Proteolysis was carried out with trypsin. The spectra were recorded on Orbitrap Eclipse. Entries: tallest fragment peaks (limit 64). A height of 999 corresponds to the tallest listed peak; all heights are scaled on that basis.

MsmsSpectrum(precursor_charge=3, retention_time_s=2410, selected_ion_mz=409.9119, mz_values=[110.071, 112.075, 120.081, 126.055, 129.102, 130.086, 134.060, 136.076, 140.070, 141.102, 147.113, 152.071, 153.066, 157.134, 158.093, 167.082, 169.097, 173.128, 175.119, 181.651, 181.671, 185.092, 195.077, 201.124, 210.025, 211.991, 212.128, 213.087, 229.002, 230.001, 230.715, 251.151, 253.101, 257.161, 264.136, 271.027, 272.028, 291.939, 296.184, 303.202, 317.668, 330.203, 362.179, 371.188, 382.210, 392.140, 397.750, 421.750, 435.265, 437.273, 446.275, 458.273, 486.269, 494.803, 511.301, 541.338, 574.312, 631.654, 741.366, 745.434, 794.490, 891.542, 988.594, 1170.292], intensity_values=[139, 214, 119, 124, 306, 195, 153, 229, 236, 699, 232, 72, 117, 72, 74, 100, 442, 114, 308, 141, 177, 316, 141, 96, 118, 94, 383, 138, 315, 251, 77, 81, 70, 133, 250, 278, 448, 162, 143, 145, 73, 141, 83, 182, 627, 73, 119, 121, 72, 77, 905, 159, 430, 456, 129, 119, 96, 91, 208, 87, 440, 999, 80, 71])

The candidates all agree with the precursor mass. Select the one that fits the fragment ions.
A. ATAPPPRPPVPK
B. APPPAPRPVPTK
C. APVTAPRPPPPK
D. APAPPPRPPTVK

The answer is D.

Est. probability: 99%
Peaks accounted for:
147.113,y1
541.338,y5
794.490,y7
397.750,y7^2
891.542,y8
446.275,y8^2
988.594,y9
494.803,y9^2
169.097,b2
129.102,y1-H2O
130.086,y1-NH3
330.203,y3-NH3
437.273,y8-H2O^2
141.102,a2